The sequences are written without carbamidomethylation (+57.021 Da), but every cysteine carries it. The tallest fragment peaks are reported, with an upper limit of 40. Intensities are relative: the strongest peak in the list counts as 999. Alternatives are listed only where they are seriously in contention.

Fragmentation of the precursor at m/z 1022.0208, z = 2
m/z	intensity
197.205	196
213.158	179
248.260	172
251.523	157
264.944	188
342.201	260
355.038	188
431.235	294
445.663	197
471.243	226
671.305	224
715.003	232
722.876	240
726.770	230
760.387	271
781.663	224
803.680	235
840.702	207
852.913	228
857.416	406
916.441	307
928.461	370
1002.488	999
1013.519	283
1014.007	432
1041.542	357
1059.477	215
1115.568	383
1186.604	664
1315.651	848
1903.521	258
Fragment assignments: y3+ +QQR 431.235 | y6+ +ETV 760.387 | y8+ +NQ 1002.488 | y9+ +I 1115.568 | y10+ +A 1186.604 | y11+ +E 1315.651 | b2+ +VL 213.158 | b3+ +E 342.201 | b4+ +E 471.243 | b7+ +EKE 857.416 | b8+ +A 928.461 | b9+ +I 1041.542 | parent-NH3++ 1013.519
Match: VLEEEKEAINQETVQQR, 0.99
Formula: C85H143N25O33 | Precursor error: -0.5 ppm | Bond coverage: 9 of 16 | Precursor neutral mass: 2042.027 Da | Stretches of unproven order: V1-L2, E5-K6, N10-Q11, E12-V14, Q15-R17

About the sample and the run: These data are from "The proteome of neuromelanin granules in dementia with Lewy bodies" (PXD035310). The sample was obtained from Homo sapiens. Digest: trypsin. The instrument was Orbitrap Fusion Lumos, and the fragmentation method was HCD.